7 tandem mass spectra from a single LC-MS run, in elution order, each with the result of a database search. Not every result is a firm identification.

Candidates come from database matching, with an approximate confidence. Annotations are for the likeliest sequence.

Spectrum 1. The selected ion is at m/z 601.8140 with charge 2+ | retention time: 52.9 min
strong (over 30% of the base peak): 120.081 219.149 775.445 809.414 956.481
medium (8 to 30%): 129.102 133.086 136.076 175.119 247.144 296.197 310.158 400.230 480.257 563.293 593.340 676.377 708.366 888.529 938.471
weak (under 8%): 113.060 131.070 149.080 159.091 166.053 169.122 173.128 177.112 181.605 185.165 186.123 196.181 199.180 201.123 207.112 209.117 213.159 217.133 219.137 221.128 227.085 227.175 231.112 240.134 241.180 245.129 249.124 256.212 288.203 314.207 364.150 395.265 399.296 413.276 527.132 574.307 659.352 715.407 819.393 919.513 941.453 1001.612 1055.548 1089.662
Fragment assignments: 120.081 imm. F | 175.119 y1 | 219.149 a2 | 221.128 int(FT-CO) | 231.112 int(FT-H2O) | 247.144 b2 | 249.124 int(FT) | 364.150 int(FTD) | 480.257 y4 | 593.340 y5 | 708.366 y6 | 809.414 y7 | 938.471 y8-H2O | 956.481 y8 | 1055.548 y9
Best hit: FVFTDITFGR
Estimated probability: 0.99

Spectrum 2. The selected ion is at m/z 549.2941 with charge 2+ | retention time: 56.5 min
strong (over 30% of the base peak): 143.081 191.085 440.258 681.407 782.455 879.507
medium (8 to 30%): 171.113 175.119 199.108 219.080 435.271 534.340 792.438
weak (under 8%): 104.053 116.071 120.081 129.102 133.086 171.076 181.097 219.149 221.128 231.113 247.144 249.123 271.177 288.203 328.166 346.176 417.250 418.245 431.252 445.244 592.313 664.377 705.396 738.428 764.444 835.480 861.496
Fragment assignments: 104.053 imm. M | 120.081 imm. F | 171.113 int(PT-CO) | 175.119 y1 | 181.097 int(PT-H2O) | 191.085 a2 | 199.108 int(PT) | 219.080 b2 | 219.149 int(FV-CO) | 221.128 int(TF-CO) | 231.113 int(TF-H2O) | 247.144 int(FV) | 249.123 int(TF) | 271.177 y2-NH3 | 288.203 y2 | 328.166 int(PTF-H2O) | 346.176 int(PTF) | 418.245 y3-NH3 | 431.252 y7-H2O^2+ | 435.271 y3 | 440.258 y7^2+ | 445.244 int(PTFV) | 534.340 y4 | 592.313 int(PTFVF) | 664.377 y5-NH3 | 681.407 y5 | 705.396 int(PTFVFL) | 764.444 y6-H2O | 782.455 y6 | 861.496 y7-H2O | 879.507 y7
Best hit: SMPTFVFLR
Estimated probability: 0.99

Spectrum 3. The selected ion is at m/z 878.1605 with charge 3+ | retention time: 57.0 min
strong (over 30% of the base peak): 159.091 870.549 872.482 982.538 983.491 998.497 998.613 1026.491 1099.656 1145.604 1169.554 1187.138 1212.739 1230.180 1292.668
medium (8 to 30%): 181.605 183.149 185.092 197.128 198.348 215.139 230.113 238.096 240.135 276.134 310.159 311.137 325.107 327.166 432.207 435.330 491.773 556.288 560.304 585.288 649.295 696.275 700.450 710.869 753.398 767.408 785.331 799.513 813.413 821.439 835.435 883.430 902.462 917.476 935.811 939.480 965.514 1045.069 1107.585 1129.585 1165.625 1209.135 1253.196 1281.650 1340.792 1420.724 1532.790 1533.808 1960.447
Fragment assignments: 491.773 b10^2+ | 700.450 y6 | 710.869 b13^2+ | 767.408 b14^2+ | 799.513 y7 | 870.549 y8 | 872.482 prec-NH3^3+ | 917.476 b17^2+ | 965.514 b10-NH3 | 982.538 b10 | 998.613 y9 | 1045.069 b19^2+ | 1099.656 y10 | 1145.604 b11 | 1187.138 b22^2+ | 1212.739 y11 | 1292.668 b12 | 1340.792 y12 | 1420.724 b13 | 1533.808 b14
Best hit: QAGLRQSLGAYFQLTQAVRLGNLK
Estimated probability: 0.90

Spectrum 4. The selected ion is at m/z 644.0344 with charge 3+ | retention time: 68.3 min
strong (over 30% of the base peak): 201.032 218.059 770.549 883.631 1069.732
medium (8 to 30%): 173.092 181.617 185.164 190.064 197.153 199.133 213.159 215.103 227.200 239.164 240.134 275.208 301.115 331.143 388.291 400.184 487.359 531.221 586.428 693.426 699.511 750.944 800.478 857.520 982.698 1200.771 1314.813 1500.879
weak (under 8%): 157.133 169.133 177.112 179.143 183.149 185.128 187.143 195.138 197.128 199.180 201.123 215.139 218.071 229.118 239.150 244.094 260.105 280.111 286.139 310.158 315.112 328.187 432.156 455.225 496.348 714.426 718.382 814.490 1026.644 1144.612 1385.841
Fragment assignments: 157.133 int(LA-CO) | 185.128 int(LA) | 185.164 int(IV-CO) | 190.064 a2 | 213.159 int(IV) | 215.103 int(VD) | 218.059 b2 | 275.208 y2 | 286.139 int(VDA) | 301.115 int(DAN) | 328.187 int(IVD) | 331.143 b3 | 388.291 y3 | 400.184 int(VDAN) | 432.156 int(DANM) | 487.359 y4 | 586.428 y5 | 693.426 y13^2+ | 699.511 y6 | 750.944 y14^2+ | 770.549 y7 | 800.478 y15^2+ | 883.631 y8 | 982.698 y9 | 1069.732 y10 | 1200.771 y11 | 1314.813 y12 | 1385.841 y13 | 1500.879 y14
Best hit: GC[+57.0215]IVDANMSVLALVVLKK
Estimated probability: 0.99

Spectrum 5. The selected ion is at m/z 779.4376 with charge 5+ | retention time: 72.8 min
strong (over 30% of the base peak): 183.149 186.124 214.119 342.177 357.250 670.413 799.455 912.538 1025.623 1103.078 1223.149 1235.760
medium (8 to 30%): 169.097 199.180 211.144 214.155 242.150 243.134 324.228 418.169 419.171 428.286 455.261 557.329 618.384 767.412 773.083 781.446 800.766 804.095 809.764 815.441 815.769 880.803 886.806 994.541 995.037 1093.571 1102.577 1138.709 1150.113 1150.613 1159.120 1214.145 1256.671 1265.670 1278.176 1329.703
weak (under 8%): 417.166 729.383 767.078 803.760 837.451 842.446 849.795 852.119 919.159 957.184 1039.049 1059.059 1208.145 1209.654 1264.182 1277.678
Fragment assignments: 169.097 int(AP) | 183.149 int(PI-CO) | 186.124 a2 | 211.144 int(PI) | 214.119 b2 | 214.155 int(QL-CO) | 242.150 int(QL) | 243.134 int(EI) | 324.228 int(PIL) | 342.177 b3 | 357.250 y3 | 428.286 y4 | 455.261 b4 | 557.329 y5 | 618.384 y11^2+ | 670.413 y6 | 781.446 y7-H2O | 799.455 y7 | 886.806 b23^3+ | 912.538 y8 | 919.159 b24^3+ | 994.541 b26^3+ | 1025.623 y9 | 1138.709 y10 | 1235.760 y11 | 1256.671 b22-H2O^2+ | 1265.670 b22^2+ | 1329.703 b23^2+
Best hit: NVQLSEGEIRGLC[+57.0215]LKSREIFLSQPILLELEAPLK
Estimated probability: 0.90

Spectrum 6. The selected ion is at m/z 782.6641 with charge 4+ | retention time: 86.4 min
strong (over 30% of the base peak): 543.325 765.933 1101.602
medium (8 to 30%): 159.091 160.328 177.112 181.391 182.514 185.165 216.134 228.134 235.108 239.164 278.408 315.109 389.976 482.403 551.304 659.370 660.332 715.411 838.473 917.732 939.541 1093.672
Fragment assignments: 159.091 imm. W | 216.134 int(SK) | 228.134 int(AGV) | 235.108 b2 | 543.325 y5 | 551.304 y10^2+ | 715.411 y13^2+ | 765.933 y14^2+ | 1101.602 y10
Best hit: YAVSAGVAWSMFDVLTLSKPQGYLPTLGR
Estimated probability: 0.60
Other possibilities: anything else, probability 0.40

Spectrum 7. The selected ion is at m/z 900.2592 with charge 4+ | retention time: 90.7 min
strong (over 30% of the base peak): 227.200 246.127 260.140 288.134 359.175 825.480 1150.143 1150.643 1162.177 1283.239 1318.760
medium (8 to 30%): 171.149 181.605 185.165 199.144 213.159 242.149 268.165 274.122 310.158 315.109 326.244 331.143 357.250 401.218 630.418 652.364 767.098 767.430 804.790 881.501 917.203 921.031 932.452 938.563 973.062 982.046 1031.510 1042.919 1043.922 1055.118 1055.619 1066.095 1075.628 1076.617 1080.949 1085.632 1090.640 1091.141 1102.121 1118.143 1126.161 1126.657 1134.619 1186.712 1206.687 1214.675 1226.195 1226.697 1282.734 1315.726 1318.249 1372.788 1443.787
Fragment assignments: 171.149 a2 | 199.144 b2 | 357.250 y3 | 359.175 b3 | 1042.919 y31^3+ | 1055.118 y20^2+ | 1055.619 y20^2+ iso1 | 1090.640 y21^2+ | 1091.141 y21^2+ iso1 | 1126.161 y22^2+ | 1126.657 y22^2+ iso1 | 1226.195 y24^2+ | 1226.697 y24^2+ iso1 | 1282.734 y25^2+ | 1283.239 y25^2+ iso1 | 1318.249 y26^2+
Best hit: VVC[+57.0215]LGSSFIALEAAAGLVSKVQSVTVVGRENVPLK
Estimated probability: 0.90

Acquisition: Species: Drosophila melanogaster. The protease here was trypsin. Spectra were acquired by HCD fragmentation; the instrument was Orbitrap Eclipse.